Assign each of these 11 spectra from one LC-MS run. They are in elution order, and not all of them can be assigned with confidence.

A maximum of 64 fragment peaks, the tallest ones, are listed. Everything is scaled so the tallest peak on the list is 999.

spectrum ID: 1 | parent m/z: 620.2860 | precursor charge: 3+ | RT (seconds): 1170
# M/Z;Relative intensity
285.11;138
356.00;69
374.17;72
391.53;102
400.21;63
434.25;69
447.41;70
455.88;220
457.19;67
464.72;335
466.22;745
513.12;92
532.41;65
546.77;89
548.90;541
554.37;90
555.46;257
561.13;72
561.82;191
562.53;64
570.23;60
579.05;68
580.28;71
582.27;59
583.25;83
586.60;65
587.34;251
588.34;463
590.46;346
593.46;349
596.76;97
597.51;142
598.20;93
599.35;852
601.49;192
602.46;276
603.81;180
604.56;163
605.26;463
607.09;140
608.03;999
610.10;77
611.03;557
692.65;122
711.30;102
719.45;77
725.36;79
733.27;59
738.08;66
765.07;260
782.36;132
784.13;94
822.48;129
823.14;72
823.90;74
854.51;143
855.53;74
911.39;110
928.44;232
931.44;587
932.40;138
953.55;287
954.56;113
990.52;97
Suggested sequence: QREE[Carbamidomethyl]QAEPDGTEVADK - 0.15; alternatively QRE[Carbamidomethyl]EQAEPDGTEVADK - 0.15; alternatively [Carbamidomethyl]-QREEQAEPDGTEVADK - 0.05
Positional isomers that this scan does not fully resolve.
Neutral mass: 1857.836 Da
Ions assigned under the best match:
ion	m/z
b2	285.11
b6^2	400.21
b7^2	464.72
y9^2	466.22
b8^2	513.12
y5	561.13
b9-H2O^2	561.82
b4-H2O	582.27
b4-NH3	583.25
b10-H2O^2	590.46
b10^2	599.35
b5-NH3	711.30
y7	719.45
b6-NH3	782.36
b7-NH3	911.39
b7	928.44
y9	931.44
y9 M+1	932.40

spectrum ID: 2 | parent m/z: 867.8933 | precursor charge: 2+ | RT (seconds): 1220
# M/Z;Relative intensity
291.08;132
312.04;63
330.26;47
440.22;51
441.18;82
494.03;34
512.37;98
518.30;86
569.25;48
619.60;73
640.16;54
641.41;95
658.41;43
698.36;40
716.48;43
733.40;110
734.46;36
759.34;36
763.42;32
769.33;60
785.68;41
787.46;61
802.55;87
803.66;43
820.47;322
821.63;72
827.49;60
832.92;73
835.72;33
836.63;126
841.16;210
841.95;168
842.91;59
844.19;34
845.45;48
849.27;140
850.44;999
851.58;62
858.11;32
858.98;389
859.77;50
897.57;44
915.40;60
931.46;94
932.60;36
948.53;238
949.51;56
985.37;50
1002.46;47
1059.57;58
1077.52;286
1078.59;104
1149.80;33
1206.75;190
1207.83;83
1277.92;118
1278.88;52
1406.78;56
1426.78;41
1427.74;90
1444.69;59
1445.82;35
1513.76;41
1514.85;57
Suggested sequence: no reliable match
Neutral mass: 1733.772 Da

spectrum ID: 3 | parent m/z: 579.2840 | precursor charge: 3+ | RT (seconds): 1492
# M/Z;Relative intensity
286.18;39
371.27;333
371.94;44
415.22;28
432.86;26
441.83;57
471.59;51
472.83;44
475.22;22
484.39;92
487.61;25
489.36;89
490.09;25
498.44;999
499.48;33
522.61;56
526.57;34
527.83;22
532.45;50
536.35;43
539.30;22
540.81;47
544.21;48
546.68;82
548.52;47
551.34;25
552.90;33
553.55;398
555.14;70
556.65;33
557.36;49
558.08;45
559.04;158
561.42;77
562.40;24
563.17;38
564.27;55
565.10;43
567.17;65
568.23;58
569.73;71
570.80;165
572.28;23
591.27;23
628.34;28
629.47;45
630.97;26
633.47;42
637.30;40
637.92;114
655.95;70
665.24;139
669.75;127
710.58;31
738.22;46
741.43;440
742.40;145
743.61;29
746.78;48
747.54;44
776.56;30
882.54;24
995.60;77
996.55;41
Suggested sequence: GARGEP[Oxidation]GPSGLP[Oxidation]GPP[Oxidation]GER - 0.35
Neutral mass: 1734.830 Da
Ions assigned:
ion	m/z
y7^2	371.27
b11-H2O^2	489.36
b11^2	498.44
b12-NH3^2	546.68
y6	628.34
y13^2	633.47
y7	741.43
y7 M+1	742.40
b10	882.54
b11	995.60
b11 M+1	996.55

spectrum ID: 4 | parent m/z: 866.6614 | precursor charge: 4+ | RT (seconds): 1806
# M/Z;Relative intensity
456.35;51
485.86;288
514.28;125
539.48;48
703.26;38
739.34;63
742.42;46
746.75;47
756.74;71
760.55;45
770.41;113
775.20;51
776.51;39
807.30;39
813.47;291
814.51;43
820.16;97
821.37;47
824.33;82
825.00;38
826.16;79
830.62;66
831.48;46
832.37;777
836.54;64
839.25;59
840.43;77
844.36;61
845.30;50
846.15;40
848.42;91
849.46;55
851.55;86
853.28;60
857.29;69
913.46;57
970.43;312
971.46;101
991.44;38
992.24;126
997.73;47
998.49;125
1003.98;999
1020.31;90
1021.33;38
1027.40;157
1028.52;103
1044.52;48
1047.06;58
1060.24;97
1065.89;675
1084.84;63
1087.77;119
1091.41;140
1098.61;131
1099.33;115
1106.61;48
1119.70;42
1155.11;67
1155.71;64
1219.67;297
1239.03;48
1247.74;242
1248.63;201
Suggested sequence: GLVGEP[Oxidation]GPAGSKGESGNKGEP[Oxidation]GSVGAQGPP[Oxidation]GPSGEEGK - 0.25; alternatively GLVGEP[Oxidation]GPAGSKGESGNKGEP[Oxidation]GSVGAQGP[Oxidation]PGPSGEEGK - 0.10
Positional isomers that this scan does not fully resolve.
Neutral mass: 3462.616 Da
Ions assigned under the best match:
ion	m/z
b5	456.35
y10^2	485.86
y11^2	514.28
y7	703.26
y8-H2O	742.42
b26^3	770.41
b18^2	820.16
b28^3	832.37
b19^2	848.42
b10	851.55
y10	970.43
y10 M+1	971.46
y11	1027.40
y11 M+1	1028.52
y35^3	1065.89
b36^3	1087.77
b24^2	1091.41
y36^3	1098.61
b25^2	1119.70
b26^2	1155.11
b28^2	1247.74

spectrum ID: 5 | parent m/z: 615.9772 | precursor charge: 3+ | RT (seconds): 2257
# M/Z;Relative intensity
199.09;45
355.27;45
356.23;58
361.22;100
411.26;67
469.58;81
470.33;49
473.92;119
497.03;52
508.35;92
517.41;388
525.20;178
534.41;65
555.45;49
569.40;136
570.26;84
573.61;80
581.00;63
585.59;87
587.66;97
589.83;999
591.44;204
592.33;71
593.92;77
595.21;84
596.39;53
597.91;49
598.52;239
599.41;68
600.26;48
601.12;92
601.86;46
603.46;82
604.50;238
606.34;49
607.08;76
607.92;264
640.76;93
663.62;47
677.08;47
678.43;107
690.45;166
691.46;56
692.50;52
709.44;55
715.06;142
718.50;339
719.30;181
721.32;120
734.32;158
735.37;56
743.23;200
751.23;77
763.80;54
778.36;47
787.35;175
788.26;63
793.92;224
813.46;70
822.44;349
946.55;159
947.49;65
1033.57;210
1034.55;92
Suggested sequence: C[Carbamidomethyl]LHPLASETFVSK[Carbamidomethyl]DGK - 0.40; alternatively C[Carbamidomethyl]LHPLASETFVSKD[Carbamidomethyl]GK - 0.25
Positional isomers that this scan does not fully resolve.
Neutral mass: 1844.910 Da
Ions assigned under the best match:
ion	m/z
b3	411.26
y8^2	469.58
b4	508.35
y14^3 or y9-H2O^2	525.20
y9^2	534.41
y5	591.44
y5 M+1	592.33
y11-H2O^2	604.50
y6	690.45
y6 M+1	691.46
y13^2	718.50
y14^2	787.35

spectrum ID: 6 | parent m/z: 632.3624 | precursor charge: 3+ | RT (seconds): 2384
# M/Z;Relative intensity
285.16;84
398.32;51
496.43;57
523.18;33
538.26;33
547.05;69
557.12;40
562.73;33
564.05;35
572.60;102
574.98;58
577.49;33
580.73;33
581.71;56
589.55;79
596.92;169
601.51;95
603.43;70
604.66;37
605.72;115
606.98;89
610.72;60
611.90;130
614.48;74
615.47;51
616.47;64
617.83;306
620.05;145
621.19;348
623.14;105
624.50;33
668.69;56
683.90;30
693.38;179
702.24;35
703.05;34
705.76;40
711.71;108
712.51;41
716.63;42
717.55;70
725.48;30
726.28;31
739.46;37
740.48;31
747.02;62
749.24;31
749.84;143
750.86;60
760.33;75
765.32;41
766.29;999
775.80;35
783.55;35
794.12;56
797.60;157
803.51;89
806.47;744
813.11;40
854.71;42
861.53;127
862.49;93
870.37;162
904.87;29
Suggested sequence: [Carbamidomethyl]-VQLLHTQNTSLINTKK - 0.90
PTMs: carbamidomethylation on the N-terminus
Share of listed intensity explained: 10%
Neutral mass: 1894.065 Da
Ions assigned:
ion	m/z
b2	285.16
b3	398.32
y5	603.43
y11^2	624.50
y13^2	749.84
y7	803.51
y15^2	870.37

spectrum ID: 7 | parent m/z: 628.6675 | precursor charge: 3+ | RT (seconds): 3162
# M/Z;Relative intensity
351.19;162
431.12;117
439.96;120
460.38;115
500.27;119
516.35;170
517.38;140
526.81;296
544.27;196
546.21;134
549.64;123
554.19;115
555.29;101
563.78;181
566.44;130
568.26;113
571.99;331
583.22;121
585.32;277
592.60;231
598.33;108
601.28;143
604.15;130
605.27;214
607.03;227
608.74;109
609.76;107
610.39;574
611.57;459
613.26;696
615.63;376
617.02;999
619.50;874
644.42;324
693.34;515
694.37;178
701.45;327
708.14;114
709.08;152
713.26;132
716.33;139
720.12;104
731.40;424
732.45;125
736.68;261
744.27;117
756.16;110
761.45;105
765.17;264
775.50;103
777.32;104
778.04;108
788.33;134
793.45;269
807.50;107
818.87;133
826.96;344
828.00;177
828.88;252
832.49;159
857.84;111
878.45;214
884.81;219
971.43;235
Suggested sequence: GLKLTFD[Carbamidomethyl]SSFSPNTGKK - 0.35; alternatively [Carbamidomethyl]-GLKLTFDSSFSPNTGKK - 0.15; alternatively GLK[Carbamidomethyl]LTFDSSFSPNTGKK - 0.10; alternatively GLKLTFDSSFSPNTGK[Carbamidomethyl]K - 0.10
Positional isomers that this scan does not fully resolve.
Neutral mass: 1882.981 Da
Ions assigned under the best match:
ion	m/z
y8^2	439.96
b8^2	460.38
y10^2	526.81
y15^3	571.99
y11^2	613.26
y6	644.42
y7	731.40
y7 M+1	732.45
y14^2	793.45
b7	832.49
y8	878.45

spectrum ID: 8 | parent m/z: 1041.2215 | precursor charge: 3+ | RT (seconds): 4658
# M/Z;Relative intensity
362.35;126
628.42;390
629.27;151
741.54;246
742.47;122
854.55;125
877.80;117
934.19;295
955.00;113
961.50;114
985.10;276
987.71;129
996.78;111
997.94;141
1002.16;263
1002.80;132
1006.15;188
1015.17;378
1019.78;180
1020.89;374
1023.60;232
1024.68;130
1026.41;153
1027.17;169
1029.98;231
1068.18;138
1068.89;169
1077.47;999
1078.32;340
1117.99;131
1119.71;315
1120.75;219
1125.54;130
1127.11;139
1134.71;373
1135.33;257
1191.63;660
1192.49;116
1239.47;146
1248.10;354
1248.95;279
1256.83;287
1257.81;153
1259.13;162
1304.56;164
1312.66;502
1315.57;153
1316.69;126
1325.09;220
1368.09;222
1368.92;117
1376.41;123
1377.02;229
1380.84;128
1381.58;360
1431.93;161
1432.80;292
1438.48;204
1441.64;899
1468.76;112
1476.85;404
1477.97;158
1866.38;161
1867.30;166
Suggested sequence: [Carbamidomethyl]-IAEQELLDASERVQLLHTQNTSLINTK - 0.25; alternatively IAE[Carbamidomethyl]QELLDASERVQLLHTQNTSLINTK - 0.10
Positional isomers that this scan does not fully resolve.
Neutral mass: 3120.643 Da
Ions assigned under the best match:
ion	m/z
y3	362.35
b5	628.42
b5 M+1	629.27
b6	741.54
b6 M+1	742.47
b7	854.55
b17^2	1002.16
b9-NH3	1023.60
b9-NH3 M+1	1024.68
y19-H2O^2	1068.18
y19^2	1077.47
y10	1119.71
y10 M+1	1120.75
y20^2	1134.71
y21^2	1191.63
y22^2	1248.10
y11	1256.83
y11 M+1	1257.81
y23^2	1312.66
y24^2	1376.41
b24^2	1380.84
y25-H2O^2	1431.93

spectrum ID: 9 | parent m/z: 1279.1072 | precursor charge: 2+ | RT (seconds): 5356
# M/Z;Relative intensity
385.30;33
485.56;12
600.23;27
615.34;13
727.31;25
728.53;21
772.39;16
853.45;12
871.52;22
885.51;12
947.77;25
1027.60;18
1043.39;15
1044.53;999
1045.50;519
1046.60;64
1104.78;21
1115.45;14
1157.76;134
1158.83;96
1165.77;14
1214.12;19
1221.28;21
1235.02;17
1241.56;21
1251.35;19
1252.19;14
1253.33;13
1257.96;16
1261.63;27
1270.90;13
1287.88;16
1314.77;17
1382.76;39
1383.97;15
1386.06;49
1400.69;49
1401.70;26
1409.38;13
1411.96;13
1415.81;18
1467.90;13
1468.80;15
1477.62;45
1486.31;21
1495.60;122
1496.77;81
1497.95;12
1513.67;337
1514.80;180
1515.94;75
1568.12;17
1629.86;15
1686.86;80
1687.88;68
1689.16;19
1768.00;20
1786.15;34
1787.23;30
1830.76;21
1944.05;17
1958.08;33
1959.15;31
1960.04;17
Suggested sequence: AGAGEVN[Deamidated]GDVGDEDLLPGYLNDIPR - 0.95
PTMs: deamidation on N7
Share of listed intensity explained: 74%
Neutral mass: 2556.200 Da
Ions assigned:
ion	m/z
y3	385.30
b7	600.23
y6	727.31
b10	871.52
y8	947.77
y9	1044.53
y9 M+1	1045.50
y10	1157.76
y10 M+1	1158.83
b15-H2O	1382.76
b15	1400.69
b15 M+1	1401.70
b16-H2O	1495.60
b16-H2O M+1	1496.77
b16	1513.67
y15	1686.86
y15 M+1	1687.88
y16-H2O	1768.00
y16	1786.15
y16 M+1	1787.23
b19	1830.76
y18	1958.08
y18 M+1	1959.15

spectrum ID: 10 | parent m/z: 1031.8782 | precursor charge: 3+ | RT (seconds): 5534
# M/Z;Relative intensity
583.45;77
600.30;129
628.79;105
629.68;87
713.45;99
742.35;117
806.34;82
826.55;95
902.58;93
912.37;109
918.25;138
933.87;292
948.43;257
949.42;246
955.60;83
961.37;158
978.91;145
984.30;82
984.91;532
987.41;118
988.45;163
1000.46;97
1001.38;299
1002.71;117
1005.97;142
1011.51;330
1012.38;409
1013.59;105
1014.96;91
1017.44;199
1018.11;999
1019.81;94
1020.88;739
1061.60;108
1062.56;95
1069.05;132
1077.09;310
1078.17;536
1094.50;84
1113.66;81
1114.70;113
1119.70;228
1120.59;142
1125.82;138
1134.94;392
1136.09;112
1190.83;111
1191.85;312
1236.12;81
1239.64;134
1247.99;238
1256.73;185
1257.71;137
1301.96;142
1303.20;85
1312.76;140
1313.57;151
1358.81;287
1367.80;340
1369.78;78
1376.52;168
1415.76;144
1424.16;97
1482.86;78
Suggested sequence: [Carbamyl]-VAEQELLDASERVQLLHTQNTSLINTK - 0.85
PTMs: carbamylation on the N-terminus
Share of listed intensity explained: 32%
Neutral mass: 3092.613 Da
Ions assigned:
ion	m/z
b5-NH3	583.45
b5	600.30
b6	713.45
b13^2 or y13^2	742.35
b14^2 or y14^2	806.34
b7	826.55
y16^2	933.87
y26^3	984.91
y9-H2O	1000.46
b9	1012.38
y19^2	1077.09
y10	1119.70
y10 M+1	1120.59
y20^2	1134.94
y22^2	1247.99
y11	1256.73
y11 M+1	1257.71
y12	1369.78
y24^2	1376.52
y13	1482.86

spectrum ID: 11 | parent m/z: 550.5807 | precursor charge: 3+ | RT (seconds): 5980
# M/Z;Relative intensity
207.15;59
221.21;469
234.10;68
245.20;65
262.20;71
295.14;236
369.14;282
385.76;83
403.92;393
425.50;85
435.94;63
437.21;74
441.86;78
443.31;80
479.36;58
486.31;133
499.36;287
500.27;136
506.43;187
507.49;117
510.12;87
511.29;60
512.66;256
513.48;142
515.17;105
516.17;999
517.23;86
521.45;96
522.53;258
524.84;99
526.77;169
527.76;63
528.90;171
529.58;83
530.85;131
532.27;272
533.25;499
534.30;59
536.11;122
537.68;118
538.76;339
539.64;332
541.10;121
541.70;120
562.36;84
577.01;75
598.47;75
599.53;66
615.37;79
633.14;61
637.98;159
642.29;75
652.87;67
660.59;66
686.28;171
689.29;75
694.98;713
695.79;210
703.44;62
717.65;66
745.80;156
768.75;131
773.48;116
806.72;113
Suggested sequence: NFDFEDVFVNIPR, carrying a calcium ion in place of two protons (+37.947 Da) at an undetermined site - 0.90
Neutral mass: 1648.720 Da
Ions assigned:
ion	m/z
a2	234.10
b2	262.20
b6^2	403.92
y4 or y8^2	499.36
b8^2	526.77
y5	598.47
y11^2	694.98
y12^2	768.75

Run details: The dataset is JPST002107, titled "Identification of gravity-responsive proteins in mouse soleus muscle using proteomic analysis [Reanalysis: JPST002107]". Sampled organism(s): Mus musculus. The sample: strain: C57BL/6J; material: soleus muscle; treatment: hindlimb unloading. Digestion: trypsin. Mass spectrometer used: LTQ Orbitrap Elite. Fragments were measured at unit resolution, so match them within 0.5 m/z.